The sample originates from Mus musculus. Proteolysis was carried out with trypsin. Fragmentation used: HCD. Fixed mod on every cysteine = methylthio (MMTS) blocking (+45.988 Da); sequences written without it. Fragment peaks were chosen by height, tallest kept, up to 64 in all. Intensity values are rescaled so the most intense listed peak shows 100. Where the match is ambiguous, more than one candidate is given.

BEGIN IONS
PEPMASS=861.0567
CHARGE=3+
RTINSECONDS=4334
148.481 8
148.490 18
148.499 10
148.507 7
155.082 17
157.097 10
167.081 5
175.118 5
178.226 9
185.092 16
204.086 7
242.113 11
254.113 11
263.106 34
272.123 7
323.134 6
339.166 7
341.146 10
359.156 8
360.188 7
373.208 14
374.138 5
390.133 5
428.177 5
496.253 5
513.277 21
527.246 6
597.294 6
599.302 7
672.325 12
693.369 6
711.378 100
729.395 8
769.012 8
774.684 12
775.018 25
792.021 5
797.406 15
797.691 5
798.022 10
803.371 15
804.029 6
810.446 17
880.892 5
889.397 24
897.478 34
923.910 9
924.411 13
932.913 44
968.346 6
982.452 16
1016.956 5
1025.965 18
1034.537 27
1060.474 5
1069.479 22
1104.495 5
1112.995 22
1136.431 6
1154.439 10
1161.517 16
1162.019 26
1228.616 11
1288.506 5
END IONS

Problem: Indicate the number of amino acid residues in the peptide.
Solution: 26 amino acid residues.

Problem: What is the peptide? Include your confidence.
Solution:
  ATSPSSSVSGDFDDGHHSVPTPGPSR (0.99)

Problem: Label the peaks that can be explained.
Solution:
m/z 155.082: b2-H2O
m/z 157.097: int. SP-CO
m/z 167.081: int. SP-H2O
m/z 175.118: y1
m/z 185.092: int. SP
m/z 242.113: b3-H2O
m/z 254.113: int. SPS-H2O
m/z 272.123: int. SPS
m/z 339.166: b4-H2O
m/z 359.156: int. SPSS
m/z 496.253: y5-NH3
m/z 513.277: y5
m/z 597.294: y6-NH3
m/z 672.325: y13++
m/z 693.369: y7-H2O
m/z 711.378: y7
m/z 774.684: y23+++
m/z 775.018: y23+++ isotope
m/z 803.371: y15++
m/z 810.446: y8
m/z 889.397: y17++
m/z 897.478: y9
m/z 923.910: y18-H2O++
m/z 924.411: y18-H2O++ isotope
m/z 932.913: y18++
m/z 982.452: y19++
m/z 1016.956: y20-H2O++
m/z 1025.965: y20++
m/z 1034.537: y10
m/z 1060.474: y21-H2O++
m/z 1069.479: y21++
m/z 1112.995: y22++
m/z 1161.517: y23++
m/z 1162.019: y23++ isotope
m/z 1228.616: y12